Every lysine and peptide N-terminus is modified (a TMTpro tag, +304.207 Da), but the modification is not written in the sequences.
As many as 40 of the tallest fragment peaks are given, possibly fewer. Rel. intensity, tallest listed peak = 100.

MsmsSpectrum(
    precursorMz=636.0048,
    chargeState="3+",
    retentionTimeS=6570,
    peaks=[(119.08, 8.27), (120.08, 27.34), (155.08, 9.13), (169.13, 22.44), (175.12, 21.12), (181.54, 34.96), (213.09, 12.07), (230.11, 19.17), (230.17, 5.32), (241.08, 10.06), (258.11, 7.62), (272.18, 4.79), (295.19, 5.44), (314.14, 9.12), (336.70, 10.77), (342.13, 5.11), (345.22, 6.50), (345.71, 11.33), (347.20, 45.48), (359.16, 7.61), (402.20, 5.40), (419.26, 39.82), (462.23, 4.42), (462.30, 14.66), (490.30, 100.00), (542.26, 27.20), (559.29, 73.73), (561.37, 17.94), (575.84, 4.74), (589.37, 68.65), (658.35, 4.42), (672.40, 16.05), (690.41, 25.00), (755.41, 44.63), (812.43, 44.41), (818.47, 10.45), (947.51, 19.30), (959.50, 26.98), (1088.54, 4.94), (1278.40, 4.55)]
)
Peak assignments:
175.12 → y1 +R
347.20 → y3 +TA
462.23 → y4 +D
559.29 → y5 +P
658.35 → y6 +V
755.41 → y7 +P
812.43 → y8 +G
959.50 → y9 +F
1088.54 → y10 +E
419.26 → b1 +N
490.30 → b2 +A
589.37 → b3 +V
690.41 → b4 +T
818.47 → b5 +Q
947.51 → b6 +E
542.26 → y5-NH3
672.40 → b4-H2O
462.30 → a2
561.37 → a3
155.08 → int(GP)
213.09 → int(PD)
230.11 → int(TQ)
258.11 → int(QE)
314.14 → int(PDT)
359.16 → int(TQE)
120.08 → imm(F)
Interpretation: NAVTQEFGPVPDTAR
How sure: 0.99
Modifications: only the fixed ones; Formula: C77[13C]7H133N21[15N]2O27; Mass error: +0.5 ppm; Bond coverage: 13 of 14; Protein: Aconitate hydratase, mitochondrial (Aco2, Q99KI0); Neutral mass: 1904.993 Da

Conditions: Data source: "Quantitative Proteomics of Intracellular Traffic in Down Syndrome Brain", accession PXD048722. The specimen is from Mus musculus. The sample: strain: Ts65Dn x B6C3F1 offspring; material: cerebral cortex synaptic fraction; extract: Triton-insoluble synaptic fraction. The digest was prepared with trypsin. Acquisition instrument: Orbitrap Fusion.